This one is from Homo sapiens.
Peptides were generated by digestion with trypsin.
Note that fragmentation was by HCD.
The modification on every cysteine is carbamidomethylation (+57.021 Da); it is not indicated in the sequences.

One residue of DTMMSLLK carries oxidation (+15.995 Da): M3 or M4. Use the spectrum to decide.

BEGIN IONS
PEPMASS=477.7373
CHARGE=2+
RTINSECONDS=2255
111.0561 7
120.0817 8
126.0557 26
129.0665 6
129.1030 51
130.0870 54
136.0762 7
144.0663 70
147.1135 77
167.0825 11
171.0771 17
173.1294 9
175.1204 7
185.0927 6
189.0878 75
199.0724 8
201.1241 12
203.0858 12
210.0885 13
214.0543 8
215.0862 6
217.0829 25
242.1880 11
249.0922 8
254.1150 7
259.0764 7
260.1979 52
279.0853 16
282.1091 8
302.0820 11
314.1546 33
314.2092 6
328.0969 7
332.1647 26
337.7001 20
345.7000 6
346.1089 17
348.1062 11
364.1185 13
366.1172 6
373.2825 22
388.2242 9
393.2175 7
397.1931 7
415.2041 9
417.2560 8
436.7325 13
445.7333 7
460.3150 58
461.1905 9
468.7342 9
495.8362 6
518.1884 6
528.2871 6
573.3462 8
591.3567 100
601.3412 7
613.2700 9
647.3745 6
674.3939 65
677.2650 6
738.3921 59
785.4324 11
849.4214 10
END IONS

b3 at 364.1185 and y5 at 591.3567 will fit M3 but will not fit M4. The site is M3, and the peptide is written DTM(+15.99)MSLLK.

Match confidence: 0.99
Fragment annotation:
m/z 129.10: y1-H2O
m/z 130.09: y1-NH3
m/z 147.11: y1
m/z 173.13: internal SL-CO
m/z 189.09: a2
m/z 199.07: b2-H2O
m/z 201.12: internal SL
m/z 217.08: b2
m/z 242.19: y2-H2O
m/z 249.09: internal TM(+15.99)
m/z 260.20: y2
m/z 279.09: internal M(+15.99)M
m/z 314.15: internal MSL-H2O
m/z 314.21: internal SLL
m/z 332.16: internal MSL
m/z 346.11: b3-H2O
m/z 348.11: internal M(+15.99)MS-H2O
m/z 364.12: b3
m/z 366.12: internal M(+15.99)MS
m/z 373.28: y3
m/z 460.32: y4
m/z 468.73: parent-H2O^2+
m/z 573.35: y5-H2O
m/z 591.36: y5
m/z 674.39: y6-CH4SO
m/z 677.27: b6-H2O
m/z 738.39: y6